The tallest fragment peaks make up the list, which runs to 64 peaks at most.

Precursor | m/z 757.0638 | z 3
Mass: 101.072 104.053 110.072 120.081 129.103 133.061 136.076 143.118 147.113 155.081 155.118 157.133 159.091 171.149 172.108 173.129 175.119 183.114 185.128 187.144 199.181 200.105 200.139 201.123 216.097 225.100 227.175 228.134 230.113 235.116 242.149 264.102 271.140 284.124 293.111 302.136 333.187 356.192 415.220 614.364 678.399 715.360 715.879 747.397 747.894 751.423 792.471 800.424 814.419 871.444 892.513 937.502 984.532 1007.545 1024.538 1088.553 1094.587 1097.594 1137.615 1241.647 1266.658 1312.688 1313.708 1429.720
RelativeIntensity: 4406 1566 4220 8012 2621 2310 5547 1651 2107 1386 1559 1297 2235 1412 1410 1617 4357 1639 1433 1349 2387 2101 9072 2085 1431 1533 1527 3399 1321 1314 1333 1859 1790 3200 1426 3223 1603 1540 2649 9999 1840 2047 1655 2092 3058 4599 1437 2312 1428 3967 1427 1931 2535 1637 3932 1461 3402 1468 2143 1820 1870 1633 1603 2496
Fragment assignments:
- 175.119: y1
- 614.364: y5
- 751.423: y6
- 937.502: y7
- 1024.538: y8
- 1137.615: y9
- 1266.658: y10
- 1429.720: y11
- 715.360: y11 2+
- 800.424: y13 2+
- 228.134: b2
- 356.192: b3
- 200.139: a2
- 101.072: imm. Q
- 110.072: imm. H
- 136.076: imm. Y
- 159.091: imm. W
What it could be:
1. NLQNSLGIYELSWHPTLQR, probability 99%
Modified residues: none
Chemical formula: C102H157N29O30
Calculated monoisotopic mass: 2268.1651 Da
Precursor error: +2.0 ppm
Explained intensity: 41%
Backbone bonds with an ion: 11 of 18
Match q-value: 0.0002
Precursor neutral mass: 2268.170 Da
Order not fixed by the main ion series: N1-L2, N4-L6, G7-I8, P15-Q18
Likely interfering peptide: QAAFSDTIFVVGTR (2+), giving b2 200.105, b3 271.140, y3 333.187, y10 1094.587, y11 1241.647, y12 1312.688

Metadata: Cleaved with trypsin. Instrument for these spectra: Q Exactive.